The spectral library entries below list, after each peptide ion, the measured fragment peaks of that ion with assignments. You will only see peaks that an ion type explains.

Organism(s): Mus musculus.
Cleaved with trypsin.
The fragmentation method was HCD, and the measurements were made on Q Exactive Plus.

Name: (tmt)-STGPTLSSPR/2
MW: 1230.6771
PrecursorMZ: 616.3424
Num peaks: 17
158.0913 11 y1-NH3
175.1182 35 y1
230.1690 100 intact tag
255.1439 44 y2-NH3
272.1700 19 y2
289.2046 8 a1
317.2001 19 b1
342.1736 11 y3-NH3
418.2457 10 b2
475.2695 16 b3
607.3355 16 p-H2O++
655.3544 9 b5-H2O
673.3680 22 b5
786.4445 8 b6
814.4387 13 y8
873.4744 11 b7
915.4764 8 y9
Confidence in the match: 0.99

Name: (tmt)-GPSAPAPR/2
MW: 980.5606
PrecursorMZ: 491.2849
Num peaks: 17
112.0870 10 imm. R-NH3
158.0920 18 y1-NH3
175.1186 45 y1
230.1696 98 intact tag
255.1444 100 y2-NH3
259.1960 11 a1
272.1708 24 y2
287.1907 30 b1
423.2357 14 y4-NH3
440.2602 19 y4
471.2753 22 b3
514.3179 28 a4
542.3123 90 b4
639.3654 14 b5
682.4055 28 a6
695.3819 20 y7
710.4022 49 b6
Confidence in the match: 0.99

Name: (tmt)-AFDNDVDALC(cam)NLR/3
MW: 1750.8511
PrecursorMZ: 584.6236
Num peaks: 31
120.0806 15 imm. F
133.0427 10 imm. C(cam)
158.0919 6 y1-NH3
159.0759 6 internal-DA-CO
175.1183 26 y1
187.0707 5 internal-DA
187.1070 6 internal-DV-CO
215.1018 7 internal-DV
230.0761 5 internal-DN
230.1693 29 intact tag
271.1752 5 y2-NH3
273.2113 9 a1
275.0796 14 internal-C(cam)N
288.2021 7 y2
300.1541 4 internal-DAL
301.2061 33 b1
385.2173 6 y3-NH3
388.1625 6 internal-LC(cam)N
402.2446 13 y3
420.2787 4 a2
448.2740 30 b2
545.2480 5 y4-NH3
562.2742 43 y4
563.3044 38 b3
675.3575 23 y5
677.3428 23 b4
746.3947 29 y6
775.3431 6 b5-NH3
792.3692 100 b5
861.4204 44 y7
1006.4633 10 b7
Confidence in the match: 0.99